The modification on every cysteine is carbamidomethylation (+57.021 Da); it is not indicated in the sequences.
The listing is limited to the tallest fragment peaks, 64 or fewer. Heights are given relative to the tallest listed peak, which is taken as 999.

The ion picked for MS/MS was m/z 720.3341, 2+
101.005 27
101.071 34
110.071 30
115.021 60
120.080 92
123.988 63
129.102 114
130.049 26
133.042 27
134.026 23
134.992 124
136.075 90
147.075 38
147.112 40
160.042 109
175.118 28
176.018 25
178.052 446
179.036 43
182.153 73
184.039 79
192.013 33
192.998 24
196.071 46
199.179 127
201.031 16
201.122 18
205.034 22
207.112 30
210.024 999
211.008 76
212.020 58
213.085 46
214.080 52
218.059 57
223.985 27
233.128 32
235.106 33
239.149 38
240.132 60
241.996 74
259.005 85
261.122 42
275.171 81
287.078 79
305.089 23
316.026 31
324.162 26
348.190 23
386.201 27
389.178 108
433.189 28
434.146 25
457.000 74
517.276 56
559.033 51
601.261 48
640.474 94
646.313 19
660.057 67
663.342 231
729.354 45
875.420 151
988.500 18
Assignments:
ion	m/z
imm(Q)	101.071
imm(F)	120.080
y1-NH3	130.049
imm(C(cam))	133.042
imm(Y)	136.075
y1	147.075
b2	218.059
y2	275.171
b3-H2O	287.078
b3	305.089
y3-NH3	386.201
b4-H2O	434.146
y5-NH3	646.313
y5	663.342
y7	875.420
y8	988.500
Ranked matches:
- GCSFLPDPYQKQ (prob. 99%)
Mods: only the fixed ones | Molecular formula: C64H94N16O20S | Monoisotopic mass: 1438.6551 Da | Error: -1.0 ppm | Matched intensity: 21% | Backbone bonds with an ion: 7 of 11 | Precursor neutral mass: 1438.654 Da | Peptide ends: one end was not made by the enzyme

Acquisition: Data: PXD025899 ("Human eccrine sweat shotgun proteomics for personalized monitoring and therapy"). The sample was prepared from Homo sapiens. Experimental condition: material: eccrine sweat; clinical group: healthy. Digestion of the proteins employed trypsin. Instrument used: Q Exactive Plus. Processing: isotope clusters collapsed and converted to charge 1; other peaks left as measured.